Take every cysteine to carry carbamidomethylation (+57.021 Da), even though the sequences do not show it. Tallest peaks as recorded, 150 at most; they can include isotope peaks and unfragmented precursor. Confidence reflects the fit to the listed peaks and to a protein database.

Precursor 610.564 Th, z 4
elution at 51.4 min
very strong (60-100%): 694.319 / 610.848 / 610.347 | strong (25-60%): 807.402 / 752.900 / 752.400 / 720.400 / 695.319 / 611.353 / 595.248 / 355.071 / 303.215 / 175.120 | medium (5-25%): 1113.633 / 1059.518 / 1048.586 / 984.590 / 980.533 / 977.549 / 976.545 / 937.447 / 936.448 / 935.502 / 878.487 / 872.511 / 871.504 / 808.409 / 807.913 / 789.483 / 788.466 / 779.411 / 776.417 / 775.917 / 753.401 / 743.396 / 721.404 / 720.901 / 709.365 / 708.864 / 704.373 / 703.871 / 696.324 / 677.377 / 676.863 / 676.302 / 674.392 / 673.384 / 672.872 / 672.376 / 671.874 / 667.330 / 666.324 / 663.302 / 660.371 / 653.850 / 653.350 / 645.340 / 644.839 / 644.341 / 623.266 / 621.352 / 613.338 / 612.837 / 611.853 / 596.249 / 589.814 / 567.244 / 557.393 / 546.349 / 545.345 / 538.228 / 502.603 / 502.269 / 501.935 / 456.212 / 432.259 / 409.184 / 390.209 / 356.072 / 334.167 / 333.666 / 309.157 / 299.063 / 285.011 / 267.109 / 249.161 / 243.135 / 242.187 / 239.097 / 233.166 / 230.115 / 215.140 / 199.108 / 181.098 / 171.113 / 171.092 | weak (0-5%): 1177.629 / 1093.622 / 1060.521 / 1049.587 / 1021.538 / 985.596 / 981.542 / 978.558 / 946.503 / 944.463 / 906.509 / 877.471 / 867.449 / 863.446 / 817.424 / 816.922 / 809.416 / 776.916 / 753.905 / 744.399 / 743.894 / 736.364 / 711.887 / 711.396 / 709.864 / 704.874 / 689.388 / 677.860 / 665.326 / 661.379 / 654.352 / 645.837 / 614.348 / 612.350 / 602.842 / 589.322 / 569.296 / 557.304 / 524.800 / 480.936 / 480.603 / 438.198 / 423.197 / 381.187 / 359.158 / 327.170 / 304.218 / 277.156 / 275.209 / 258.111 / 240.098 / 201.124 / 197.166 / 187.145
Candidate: AAEHEGVIEPTQELM[Oxidation]KDIEKR (confidence 0.99)
Molecular formula: C103H171N29O37S
Intensity explained: 61%
Interpreted peaks: b7 at 694.319 | y12 2+ at 752.400 | y2 at 303.215 | b8 at 807.402 | b7 isotope at 695.319 | y12 2+ isotope at 752.900 | y1 at 175.120 | y12-CH4SO 2+ at 720.400 | b6 at 595.248 | a7 at 666.324 | y12-CH4SO 2+ isotope at 720.901 | b8 isotope at 808.409 | y12 2+ 2nd isotope at 753.401 | y4 at 545.345 | y11 2+ at 703.871 | y5 at 660.371 | b5 at 538.228 | y6 at 788.466 | y12 3+ at 501.935 | y11-CH4SO 2+ at 671.874 | b9 at 936.448 | y11 2+ isotope at 704.373 | y7-CH4SO at 871.504 | y12 3+ isotope at 502.269 | internal EPTQ at 456.212 | internal EH at 267.109 | internal PT-CO at 171.113 | y12-CH4SO 2+ 2nd isotope at 721.404 | y10-NH3 2+ at 644.839 | b4 at 409.184 | y7 at 935.502 | y11-CH4SO 2+ isotope at 672.376 | b6 isotope at 596.249 | internal TQ at 230.115 | y8-CH4SO at 984.590 | internal IE-CO at 215.140 | y3 at 432.259 | internal IE at 243.135 | y10-NH3 2+ isotope at 645.340 | a7 isotope at 667.330 | internal PT at 199.108 | internal PTQ-H2O at 309.157 | y11-CH4SO 2+ 2nd isotope at 672.872 | y10 2+ at 653.350 | b9 isotope at 937.447 | y12 3+ 2nd isotope at 502.603 | b7 2nd isotope at 696.324 | y7-CH4SO isotope at 872.511 | y9-CH4SO at 1113.633 | y4 isotope at 546.349 | y8 at 1048.586 | y12-H2O 2+ at 743.396 | a8 at 779.411 | b7-H2O at 676.302 | y10-CH4SO 2+ at 621.352 | y10-H2O 2+ at 644.341 | internal PT-H2O at 181.098 | y10 2+ isotope at 653.850 | y8 2+ at 524.800 | internal PTQEL at 569.296 | y8-CH4SO isotope at 985.596 | y9 2+ at 589.322 | y12-H2O 2+ isotope at 743.894 | internal PTQ at 327.170 | y2 isotope at 304.218 | internal QE-H2O at 240.098 | b8 2nd isotope at 809.416 | y11 2+ 2nd isotope at 704.874 | y5 isotope at 661.379 | y9 at 1177.629 | y12 2+ 3rd isotope at 753.905 | internal HEGV at 423.197 | internal TQE at 359.158 | a4 at 381.187 | internal QE at 258.111 | y13 2+ at 816.922 | y10-NH3 2+ 2nd isotope at 645.837 | y13 2+ isotope at 817.424 | y8 isotope at 1049.587 | y10 2+ 2nd isotope at 654.352 | y12-H2O 2+ 2nd isotope at 744.399

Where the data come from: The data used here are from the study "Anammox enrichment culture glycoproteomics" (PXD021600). Organisms in this study: Candidatus Kuenenia stuttgartensis and Candidatus Brocadia sapporoensis. Recorded for this sample: material: enrichment culture biomass. Protein digestion was performed with trypsin. Note that the data were acquired on Q Exactive with HCD fragmentation.